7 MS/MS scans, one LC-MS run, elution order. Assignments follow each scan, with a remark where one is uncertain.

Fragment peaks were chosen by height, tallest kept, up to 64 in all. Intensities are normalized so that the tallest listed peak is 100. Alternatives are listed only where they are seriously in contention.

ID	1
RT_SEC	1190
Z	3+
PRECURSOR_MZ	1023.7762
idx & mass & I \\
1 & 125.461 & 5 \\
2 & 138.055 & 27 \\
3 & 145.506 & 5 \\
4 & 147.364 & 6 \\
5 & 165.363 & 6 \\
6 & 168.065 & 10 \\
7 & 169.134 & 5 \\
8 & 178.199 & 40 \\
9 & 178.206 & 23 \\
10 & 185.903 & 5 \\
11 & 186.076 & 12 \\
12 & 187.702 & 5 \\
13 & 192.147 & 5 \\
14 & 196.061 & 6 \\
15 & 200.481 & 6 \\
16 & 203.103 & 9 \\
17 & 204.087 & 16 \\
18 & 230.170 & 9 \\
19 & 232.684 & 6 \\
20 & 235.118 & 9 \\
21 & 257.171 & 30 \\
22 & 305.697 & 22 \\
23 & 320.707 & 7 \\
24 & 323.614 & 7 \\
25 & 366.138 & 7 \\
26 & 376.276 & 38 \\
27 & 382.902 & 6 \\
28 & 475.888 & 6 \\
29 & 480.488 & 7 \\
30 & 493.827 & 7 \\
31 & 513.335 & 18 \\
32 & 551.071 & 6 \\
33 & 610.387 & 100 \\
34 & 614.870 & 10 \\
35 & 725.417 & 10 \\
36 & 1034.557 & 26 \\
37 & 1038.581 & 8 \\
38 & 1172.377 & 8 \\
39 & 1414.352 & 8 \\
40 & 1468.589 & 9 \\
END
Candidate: none found

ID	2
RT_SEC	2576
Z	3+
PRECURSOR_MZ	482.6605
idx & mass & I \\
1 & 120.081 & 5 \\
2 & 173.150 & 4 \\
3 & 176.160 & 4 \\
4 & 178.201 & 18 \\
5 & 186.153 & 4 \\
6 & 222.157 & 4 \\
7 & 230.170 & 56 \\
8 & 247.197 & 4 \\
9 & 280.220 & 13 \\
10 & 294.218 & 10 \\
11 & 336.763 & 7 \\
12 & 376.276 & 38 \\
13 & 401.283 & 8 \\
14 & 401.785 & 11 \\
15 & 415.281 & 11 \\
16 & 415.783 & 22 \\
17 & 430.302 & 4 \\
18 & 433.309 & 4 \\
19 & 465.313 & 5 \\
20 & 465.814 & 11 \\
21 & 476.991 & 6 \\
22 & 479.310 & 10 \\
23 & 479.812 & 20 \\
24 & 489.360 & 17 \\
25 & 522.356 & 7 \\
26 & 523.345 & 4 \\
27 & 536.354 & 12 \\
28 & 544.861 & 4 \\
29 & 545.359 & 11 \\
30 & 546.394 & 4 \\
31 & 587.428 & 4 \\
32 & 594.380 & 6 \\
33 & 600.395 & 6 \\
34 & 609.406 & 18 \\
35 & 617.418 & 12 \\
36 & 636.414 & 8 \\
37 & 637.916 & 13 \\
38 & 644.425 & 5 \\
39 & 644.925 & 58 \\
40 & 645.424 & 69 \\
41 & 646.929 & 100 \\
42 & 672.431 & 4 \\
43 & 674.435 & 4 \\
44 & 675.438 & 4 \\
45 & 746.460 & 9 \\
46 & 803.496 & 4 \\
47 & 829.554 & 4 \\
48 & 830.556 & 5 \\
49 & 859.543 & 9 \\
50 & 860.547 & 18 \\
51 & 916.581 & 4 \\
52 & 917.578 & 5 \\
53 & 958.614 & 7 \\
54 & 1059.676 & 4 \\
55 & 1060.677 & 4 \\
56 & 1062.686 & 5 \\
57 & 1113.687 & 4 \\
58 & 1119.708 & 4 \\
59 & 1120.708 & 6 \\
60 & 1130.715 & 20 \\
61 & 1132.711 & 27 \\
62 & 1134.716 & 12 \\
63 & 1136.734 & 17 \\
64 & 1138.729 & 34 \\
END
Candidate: (tmt)-K(tmt)ITMIILR
Posterior probability: 30%
Peak annotations: y3 (401.283), y6 (746.460), y7 (859.543), b1 (587.428), b1²⁺ (294.218), b5²⁺ (523.345), whole tag (230.170)

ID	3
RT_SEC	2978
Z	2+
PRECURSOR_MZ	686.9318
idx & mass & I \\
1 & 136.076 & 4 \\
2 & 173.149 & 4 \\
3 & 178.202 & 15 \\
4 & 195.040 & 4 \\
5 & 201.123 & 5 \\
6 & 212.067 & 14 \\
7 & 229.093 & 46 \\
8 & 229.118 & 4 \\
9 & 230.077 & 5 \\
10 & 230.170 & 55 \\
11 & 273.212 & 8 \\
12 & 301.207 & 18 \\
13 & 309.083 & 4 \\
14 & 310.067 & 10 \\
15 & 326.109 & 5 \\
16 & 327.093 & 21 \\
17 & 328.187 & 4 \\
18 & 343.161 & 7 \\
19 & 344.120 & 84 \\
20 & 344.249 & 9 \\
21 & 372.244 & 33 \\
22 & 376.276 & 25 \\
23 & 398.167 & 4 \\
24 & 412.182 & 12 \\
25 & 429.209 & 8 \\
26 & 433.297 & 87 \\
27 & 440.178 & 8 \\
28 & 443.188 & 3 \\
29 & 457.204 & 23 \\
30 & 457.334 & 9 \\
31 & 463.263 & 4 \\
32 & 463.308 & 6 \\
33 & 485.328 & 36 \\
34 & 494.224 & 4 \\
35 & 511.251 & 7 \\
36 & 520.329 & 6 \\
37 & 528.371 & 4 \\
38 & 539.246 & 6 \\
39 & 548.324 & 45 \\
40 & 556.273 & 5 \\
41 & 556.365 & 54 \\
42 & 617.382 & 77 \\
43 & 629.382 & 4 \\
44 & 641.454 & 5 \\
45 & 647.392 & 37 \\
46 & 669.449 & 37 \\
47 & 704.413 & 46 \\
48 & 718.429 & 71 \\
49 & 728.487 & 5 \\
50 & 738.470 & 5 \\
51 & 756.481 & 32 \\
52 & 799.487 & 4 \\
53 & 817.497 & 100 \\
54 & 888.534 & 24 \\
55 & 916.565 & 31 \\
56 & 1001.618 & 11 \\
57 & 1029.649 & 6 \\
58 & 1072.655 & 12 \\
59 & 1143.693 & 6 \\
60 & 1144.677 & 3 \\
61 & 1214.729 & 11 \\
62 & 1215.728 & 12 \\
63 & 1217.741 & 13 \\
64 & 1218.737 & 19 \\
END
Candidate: (tmt)-NLVLQEAK(tmt)
Posterior probability: 70%
Peak annotations: y1 (376.276), y4 (704.413), y5 (817.497), y6 (916.565), y7 (1029.649), b3 (556.365), b4 (669.449), y5-H2O (799.487), a3 (528.371), a4 (641.454), whole tag (230.170)

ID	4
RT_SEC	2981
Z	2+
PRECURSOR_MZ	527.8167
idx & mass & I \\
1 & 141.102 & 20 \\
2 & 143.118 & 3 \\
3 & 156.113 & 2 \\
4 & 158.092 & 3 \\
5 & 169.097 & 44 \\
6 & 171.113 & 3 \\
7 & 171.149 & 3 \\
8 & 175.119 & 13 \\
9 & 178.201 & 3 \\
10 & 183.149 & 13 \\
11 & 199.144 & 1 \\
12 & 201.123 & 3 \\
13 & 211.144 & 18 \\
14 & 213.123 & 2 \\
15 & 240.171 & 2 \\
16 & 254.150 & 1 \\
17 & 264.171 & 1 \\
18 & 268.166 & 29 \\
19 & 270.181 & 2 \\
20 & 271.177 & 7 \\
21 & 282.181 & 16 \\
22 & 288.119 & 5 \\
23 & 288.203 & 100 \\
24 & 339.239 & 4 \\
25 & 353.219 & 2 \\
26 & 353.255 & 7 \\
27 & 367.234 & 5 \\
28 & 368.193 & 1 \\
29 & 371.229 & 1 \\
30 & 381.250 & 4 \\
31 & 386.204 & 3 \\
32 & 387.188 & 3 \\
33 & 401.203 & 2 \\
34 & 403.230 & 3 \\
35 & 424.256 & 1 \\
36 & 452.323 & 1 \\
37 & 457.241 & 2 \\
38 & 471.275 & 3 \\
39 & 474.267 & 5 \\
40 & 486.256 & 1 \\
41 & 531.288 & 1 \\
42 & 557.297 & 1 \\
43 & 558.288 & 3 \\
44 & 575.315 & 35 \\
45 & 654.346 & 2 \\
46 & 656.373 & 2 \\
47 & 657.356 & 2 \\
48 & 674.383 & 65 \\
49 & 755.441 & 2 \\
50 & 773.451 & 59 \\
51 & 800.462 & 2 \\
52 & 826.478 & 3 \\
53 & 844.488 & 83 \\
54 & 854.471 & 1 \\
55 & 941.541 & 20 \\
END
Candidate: not identified

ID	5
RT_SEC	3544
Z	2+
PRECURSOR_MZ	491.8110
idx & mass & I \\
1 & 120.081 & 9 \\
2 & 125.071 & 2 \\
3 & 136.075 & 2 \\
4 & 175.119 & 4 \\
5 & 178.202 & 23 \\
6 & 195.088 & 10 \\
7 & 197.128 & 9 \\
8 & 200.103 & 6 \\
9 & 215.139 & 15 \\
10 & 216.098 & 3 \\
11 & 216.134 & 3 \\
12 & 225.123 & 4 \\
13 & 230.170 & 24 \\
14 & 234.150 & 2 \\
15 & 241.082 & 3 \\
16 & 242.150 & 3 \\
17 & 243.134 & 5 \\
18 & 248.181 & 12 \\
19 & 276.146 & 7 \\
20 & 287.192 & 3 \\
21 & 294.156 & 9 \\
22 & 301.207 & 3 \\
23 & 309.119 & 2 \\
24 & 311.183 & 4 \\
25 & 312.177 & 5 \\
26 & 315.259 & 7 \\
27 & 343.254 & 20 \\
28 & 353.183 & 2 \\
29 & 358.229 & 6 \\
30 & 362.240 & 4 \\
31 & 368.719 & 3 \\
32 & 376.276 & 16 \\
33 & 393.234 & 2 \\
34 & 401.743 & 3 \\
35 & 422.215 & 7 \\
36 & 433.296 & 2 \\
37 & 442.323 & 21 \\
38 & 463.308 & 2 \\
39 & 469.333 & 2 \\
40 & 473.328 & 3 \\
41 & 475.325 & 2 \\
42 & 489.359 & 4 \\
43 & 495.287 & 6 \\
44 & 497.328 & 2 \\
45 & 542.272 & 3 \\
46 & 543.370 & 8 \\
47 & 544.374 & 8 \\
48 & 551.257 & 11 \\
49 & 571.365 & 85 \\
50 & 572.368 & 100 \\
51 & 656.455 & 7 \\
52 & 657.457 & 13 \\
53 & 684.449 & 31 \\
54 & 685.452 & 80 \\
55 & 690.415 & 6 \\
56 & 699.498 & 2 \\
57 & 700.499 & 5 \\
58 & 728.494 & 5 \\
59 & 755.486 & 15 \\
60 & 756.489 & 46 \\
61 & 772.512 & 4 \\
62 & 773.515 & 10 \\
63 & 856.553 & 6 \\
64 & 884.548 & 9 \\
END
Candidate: (ac)-SVPLAPK(tmt)
Posterior probability: 50%
Peak annotations: y1 (376.276), y2 (473.328), y3 (544.374), y4 (657.457), whole tag (230.170)

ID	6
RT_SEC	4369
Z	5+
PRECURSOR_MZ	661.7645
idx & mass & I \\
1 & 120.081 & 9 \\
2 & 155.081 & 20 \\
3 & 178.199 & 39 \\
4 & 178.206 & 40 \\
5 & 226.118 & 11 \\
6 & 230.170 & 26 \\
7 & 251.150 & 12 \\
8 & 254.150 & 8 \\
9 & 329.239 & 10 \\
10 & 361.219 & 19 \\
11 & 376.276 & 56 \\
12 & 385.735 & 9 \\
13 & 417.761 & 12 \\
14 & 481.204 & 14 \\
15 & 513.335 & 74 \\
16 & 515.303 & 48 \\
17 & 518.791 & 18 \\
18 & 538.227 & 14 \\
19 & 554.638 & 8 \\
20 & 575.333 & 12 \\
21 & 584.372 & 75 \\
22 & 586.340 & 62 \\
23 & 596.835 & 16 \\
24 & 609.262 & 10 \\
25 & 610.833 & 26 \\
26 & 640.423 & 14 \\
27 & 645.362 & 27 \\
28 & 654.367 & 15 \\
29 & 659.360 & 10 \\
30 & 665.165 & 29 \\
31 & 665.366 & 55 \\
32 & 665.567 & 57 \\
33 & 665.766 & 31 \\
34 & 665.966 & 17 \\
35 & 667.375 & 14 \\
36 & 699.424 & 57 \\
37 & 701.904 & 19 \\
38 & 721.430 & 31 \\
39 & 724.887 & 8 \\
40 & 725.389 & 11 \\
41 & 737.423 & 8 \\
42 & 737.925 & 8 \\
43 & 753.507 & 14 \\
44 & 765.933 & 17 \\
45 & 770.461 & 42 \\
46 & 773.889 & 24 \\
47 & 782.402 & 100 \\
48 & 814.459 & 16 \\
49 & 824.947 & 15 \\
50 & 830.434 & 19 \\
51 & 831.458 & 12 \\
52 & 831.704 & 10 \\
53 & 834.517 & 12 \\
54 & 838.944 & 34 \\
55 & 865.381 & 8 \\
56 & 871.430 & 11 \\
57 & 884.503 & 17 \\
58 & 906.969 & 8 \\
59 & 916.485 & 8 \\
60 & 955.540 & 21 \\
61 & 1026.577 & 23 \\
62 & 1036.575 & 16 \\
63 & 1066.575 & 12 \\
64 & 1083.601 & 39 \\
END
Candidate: unknown

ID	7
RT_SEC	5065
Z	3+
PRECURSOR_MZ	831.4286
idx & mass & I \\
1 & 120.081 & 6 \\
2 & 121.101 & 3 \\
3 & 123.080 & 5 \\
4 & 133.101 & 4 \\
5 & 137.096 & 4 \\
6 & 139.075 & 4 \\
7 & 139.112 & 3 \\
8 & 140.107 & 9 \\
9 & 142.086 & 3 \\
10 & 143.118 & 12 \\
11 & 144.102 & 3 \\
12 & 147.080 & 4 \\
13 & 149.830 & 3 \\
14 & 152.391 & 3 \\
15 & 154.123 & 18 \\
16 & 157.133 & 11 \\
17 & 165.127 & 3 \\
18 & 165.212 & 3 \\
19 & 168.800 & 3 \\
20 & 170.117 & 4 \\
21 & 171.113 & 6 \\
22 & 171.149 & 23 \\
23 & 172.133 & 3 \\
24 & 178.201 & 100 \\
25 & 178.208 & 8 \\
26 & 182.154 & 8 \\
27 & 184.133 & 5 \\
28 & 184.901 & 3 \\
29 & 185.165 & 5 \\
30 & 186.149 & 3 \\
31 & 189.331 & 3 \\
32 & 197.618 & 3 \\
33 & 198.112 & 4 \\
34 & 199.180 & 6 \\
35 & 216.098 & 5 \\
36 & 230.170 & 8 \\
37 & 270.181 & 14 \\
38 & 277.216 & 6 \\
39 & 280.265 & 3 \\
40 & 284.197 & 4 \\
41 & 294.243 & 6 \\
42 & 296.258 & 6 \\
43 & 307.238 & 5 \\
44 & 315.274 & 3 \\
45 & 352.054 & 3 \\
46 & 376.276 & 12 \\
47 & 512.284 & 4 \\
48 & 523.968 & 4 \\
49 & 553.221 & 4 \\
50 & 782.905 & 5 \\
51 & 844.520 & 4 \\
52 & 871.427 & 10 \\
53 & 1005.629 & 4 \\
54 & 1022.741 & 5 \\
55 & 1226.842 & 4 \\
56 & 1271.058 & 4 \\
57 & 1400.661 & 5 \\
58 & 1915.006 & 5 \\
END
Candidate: no confident match

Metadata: Origin (species): Mus musculus. Sample details: run type: fraction series; material: liver; genotype: Hlcs floxed; time: 24 h fasted; tmt mix: eGFP-injected control and iCre-injected Hlcs liver knockout; fraction: 11. The proteins underwent trypsin digestion. Fragmentation was carried out by HCD, with Orbitrap Fusion Lumos as the instrument.